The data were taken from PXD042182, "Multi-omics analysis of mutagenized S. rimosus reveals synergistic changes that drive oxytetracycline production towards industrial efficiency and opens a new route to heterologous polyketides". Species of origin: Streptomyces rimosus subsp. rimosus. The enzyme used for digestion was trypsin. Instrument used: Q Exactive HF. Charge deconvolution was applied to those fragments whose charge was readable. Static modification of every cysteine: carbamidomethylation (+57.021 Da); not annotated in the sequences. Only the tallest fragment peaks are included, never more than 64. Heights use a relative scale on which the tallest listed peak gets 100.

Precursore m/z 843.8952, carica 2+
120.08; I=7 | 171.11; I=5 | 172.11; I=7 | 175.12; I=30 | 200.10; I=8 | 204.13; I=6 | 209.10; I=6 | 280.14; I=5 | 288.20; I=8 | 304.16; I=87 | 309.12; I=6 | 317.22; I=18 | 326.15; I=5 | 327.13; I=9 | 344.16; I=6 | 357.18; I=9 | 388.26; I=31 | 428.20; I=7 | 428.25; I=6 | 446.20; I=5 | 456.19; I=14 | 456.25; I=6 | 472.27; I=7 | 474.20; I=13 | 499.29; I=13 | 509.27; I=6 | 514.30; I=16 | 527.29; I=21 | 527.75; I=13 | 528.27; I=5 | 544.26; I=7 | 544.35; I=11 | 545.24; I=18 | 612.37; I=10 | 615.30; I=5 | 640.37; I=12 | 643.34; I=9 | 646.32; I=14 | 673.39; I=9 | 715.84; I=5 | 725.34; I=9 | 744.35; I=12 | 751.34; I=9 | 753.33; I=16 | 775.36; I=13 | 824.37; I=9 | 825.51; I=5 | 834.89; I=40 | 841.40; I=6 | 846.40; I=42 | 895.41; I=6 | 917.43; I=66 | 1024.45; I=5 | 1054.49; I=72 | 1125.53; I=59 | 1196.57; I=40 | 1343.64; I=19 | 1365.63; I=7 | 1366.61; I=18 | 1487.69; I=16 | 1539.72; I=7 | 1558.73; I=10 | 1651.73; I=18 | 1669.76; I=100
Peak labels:
175.12	y1 +R
304.16	y2 +E
646.32	y5 +NLD
775.36	y6 +E
846.40	y7 +A
917.43	y8 +A
1054.49	y9 +H
527.75	y9²⁺
1125.53	y10 +A
1196.57	y11 +A
1343.64	y12 +F
715.84	y13²⁺ +S
1487.69	y14 +G
744.35	y14²⁺
1558.73	y15 +A
200.10	b2 +QA
344.16	b4 +GS
841.40	b9
326.15	b4-H2O
327.13	b4-NH3
474.20	b5-NH3
544.26	b6-H2O
545.24	b6-NH3
615.30	b7-H2O
753.33	b8-NH3
824.37	b9-NH3
895.41	b10-NH3
1024.45	b11-NH3
1365.63	b14-H2O
1366.61	b14-NH3
172.11	a2
834.89	precursor-H2O²⁺
209.10	int. AH
280.14	int. AAH
357.18	int. ENL
120.08	imm. F
Proposed peptide: QAGSFAAHAAENLDER (prob. 0.99)
Modified residues: none; Precursor mass error: +0.1 ppm; Share of listed intensity explained: 65%; Cleavages seen: 13 of 15